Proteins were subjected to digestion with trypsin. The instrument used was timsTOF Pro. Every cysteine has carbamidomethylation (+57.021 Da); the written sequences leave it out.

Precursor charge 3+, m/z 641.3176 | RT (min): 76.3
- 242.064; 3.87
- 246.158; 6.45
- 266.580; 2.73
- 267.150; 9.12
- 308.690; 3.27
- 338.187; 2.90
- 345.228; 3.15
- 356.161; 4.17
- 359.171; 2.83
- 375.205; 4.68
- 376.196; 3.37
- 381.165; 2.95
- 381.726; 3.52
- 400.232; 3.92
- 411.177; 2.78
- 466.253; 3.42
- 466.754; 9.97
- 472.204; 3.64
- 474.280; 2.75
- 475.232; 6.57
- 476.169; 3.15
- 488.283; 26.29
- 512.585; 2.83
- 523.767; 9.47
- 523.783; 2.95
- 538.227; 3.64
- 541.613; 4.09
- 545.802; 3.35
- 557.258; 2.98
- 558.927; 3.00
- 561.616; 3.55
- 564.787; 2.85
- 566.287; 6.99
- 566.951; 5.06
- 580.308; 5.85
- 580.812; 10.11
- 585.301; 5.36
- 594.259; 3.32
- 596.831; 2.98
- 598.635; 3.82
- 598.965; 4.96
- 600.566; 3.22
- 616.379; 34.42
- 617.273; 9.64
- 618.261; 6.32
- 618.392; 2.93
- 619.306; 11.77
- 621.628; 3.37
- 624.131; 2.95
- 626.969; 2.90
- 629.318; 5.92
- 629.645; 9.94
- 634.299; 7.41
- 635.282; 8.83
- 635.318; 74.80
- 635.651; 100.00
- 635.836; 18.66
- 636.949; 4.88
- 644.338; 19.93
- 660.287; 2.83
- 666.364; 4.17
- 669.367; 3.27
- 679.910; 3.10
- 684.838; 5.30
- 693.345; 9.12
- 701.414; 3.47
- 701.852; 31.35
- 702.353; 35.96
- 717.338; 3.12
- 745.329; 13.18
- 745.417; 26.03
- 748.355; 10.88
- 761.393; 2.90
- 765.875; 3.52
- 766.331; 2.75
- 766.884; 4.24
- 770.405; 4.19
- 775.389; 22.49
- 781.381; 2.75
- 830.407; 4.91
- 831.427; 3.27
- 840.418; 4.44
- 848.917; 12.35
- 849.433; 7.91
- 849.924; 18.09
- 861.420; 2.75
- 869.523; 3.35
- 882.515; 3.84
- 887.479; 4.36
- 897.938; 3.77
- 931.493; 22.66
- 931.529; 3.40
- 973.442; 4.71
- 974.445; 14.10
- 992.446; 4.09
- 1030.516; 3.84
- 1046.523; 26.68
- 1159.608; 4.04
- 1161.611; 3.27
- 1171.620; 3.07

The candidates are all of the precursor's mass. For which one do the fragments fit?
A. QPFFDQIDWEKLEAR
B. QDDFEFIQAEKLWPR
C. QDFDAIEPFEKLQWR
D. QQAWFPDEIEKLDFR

Option: A; peptide: QPFFDQIDWEKLEAR. Matched b and y ions: 17 for A, 0 for B, 2 for C and 0 for D.

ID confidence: firm, 99%
Annotated peaks: y2 246.158, y3 375.205, y4 488.283, y5 616.379, y5²⁺ 308.690, y6 745.417, y7 931.493, y7²⁺ 466.253, y8 1046.523, y8²⁺ 523.767, y9 1159.608, y9²⁺ 580.308, y10²⁺ 644.338, y11²⁺ 701.852, y12²⁺ 775.389, y13²⁺ 848.917, y14³⁺ 598.635, b5 635.282, y11-NH3²⁺ 693.345, y12-NH3²⁺ 766.884, y13-NH3²⁺ 840.418, b3-NH3 356.161, b5-H2O 617.273, b5-NH3 618.261, b6-H2O 745.329, b8-H2O 973.442, b12-NH3²⁺ 765.875, prec-H2O³⁺ 635.318, prec-NH3³⁺ 635.651, internal DQID 472.204, internal FFDQ 538.227, y14³⁺ M+1 598.965, y11²⁺ M+1 702.353